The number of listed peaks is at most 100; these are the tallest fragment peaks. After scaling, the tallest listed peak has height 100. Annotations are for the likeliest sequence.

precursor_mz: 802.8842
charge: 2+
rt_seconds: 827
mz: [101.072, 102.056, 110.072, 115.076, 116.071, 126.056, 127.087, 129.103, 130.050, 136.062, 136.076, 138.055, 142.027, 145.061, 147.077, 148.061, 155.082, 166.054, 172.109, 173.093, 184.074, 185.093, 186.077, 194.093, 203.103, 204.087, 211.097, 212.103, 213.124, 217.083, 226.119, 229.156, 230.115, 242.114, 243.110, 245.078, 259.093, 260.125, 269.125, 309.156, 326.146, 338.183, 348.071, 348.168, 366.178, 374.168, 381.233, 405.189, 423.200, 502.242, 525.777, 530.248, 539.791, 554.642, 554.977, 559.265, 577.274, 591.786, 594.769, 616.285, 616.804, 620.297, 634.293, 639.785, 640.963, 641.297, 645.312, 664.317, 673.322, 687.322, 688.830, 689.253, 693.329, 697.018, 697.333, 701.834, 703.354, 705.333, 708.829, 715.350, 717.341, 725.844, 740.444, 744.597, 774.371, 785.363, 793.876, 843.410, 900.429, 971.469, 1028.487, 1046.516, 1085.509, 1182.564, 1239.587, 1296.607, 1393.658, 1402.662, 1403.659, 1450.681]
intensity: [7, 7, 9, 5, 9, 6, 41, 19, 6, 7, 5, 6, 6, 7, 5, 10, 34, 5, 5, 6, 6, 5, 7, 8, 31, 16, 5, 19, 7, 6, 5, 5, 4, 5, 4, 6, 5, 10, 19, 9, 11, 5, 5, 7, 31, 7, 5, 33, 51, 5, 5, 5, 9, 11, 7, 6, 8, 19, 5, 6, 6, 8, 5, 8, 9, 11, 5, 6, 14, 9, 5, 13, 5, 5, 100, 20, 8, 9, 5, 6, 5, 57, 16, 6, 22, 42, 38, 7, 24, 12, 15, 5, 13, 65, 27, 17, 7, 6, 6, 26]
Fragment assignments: 203.103 is y(2)+, 260.125 is y(3)+, 374.168 is y(5)+, 715.350 is y(9)+, 843.410 is y(11)+, 900.429 is y(12)+, 971.469 is y(13)+, 1028.487 is y(14)+, 1085.509 is y(15)+, 1182.564 is y(16)+, 591.786 is y(16)++, 1239.587 is y(17)+, 620.297 is y(17)++, 1296.607 is y(18)+, 1393.658 is y(19)+, 697.333 is y(19)++, 1450.681 is y(20)+, 725.844 is y(20)++, 774.371 is y(21)++, 155.082 is b(2)+, 212.103 is b(3)+, 309.156 is b(4)+, 366.178 is b(5)+, 423.200 is b(6)+, 577.274 is b(8)+, 634.293 is b(9)+, 705.333 is b(10)+, 1046.516 is b(14)+, 673.322 is b(19)++, 1402.662 is b(20)+, 701.834 is b(20)++, 185.093 is y(2)-H2O+, 242.114 is y(3)-H2O+, 194.093 is b(3)-H2O+, 348.168 is b(5)-H2O+, 405.189 is b(6)-H2O+, 502.242 is b(7)-H2O+, 559.265 is b(8)-H2O+, 616.285 is b(9)-H2O+, 687.322 is b(10)-H2O+, 664.317 is b(19)-H2O++, 127.087 is a(2)+, 338.183 is a(5)+, 793.876 is prec-H2O++, 243.110 is internal GGAG, 269.125 is internal GPGG, 1403.659 is b(20)+ isotope
Top hit: GPGPGGPGGAGGARGGAGGGPS, near certain
Modified residues: none; Elemental formula: C64H101N25O24; Calculated mass: 1603.7451 Da; Explained intensity: 68%; Cleavages seen: 16 of 21; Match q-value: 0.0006; From protein: Neurogranin (Nrgn, P60761); Position in protein: 55-76; Taxon: Mus musculus; Neutral mass: 1603.754 Da

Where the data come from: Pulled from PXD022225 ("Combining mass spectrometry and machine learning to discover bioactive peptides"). Species: Mus musculus. The sample: material: brain; strain: C57BL/KS; genotype: Lepr db/+; health: lean control; time: age 15 weeks. Protease digestion: not performed. Peptides were fragmented with HCD.